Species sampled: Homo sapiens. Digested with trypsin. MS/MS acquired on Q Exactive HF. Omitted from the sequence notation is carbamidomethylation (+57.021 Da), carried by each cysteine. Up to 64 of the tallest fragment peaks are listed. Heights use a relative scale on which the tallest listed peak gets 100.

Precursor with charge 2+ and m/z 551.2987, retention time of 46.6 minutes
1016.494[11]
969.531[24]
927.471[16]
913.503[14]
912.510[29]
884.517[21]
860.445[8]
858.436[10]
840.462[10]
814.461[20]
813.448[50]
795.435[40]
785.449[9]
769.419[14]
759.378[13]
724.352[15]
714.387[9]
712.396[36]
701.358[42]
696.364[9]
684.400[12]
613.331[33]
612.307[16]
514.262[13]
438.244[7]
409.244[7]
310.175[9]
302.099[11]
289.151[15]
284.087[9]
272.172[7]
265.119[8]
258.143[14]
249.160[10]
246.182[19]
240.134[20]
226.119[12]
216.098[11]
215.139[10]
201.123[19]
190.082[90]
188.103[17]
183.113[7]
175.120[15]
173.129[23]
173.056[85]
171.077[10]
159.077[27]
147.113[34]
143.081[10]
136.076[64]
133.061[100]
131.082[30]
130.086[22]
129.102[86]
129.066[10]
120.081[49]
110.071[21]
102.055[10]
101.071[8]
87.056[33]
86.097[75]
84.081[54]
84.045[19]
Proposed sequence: VREEVVTVGN
ID confidence: 99%
Chemical formula: C46H80N14O17
Calculated mass: 1100.5826 Da
Precursor mass error: +0.2 ppm
Cleavages seen: 6 of 9
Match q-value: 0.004
Source protein: Fibronectin (FN1, P02751)
Residues: 2274-2283
Species: Homo sapiens
Measured neutral mass: 1100.583 Da
Specificity: one end was not made by the enzyme
Marked peaks:
84.045  immonium E-H2O
87.056  immonium N
102.055  immonium E
133.061  y1
173.056  y2-NH3
190.082  y2
240.134  internal-TVG-H2O
258.143  internal-TVG
289.151  y3
514.262  b4
613.331  b5
684.400  a6
712.396  b6
785.449  a7
795.435  b7-H2O
813.448  b7
884.517  a8
912.510  b8
969.531  b9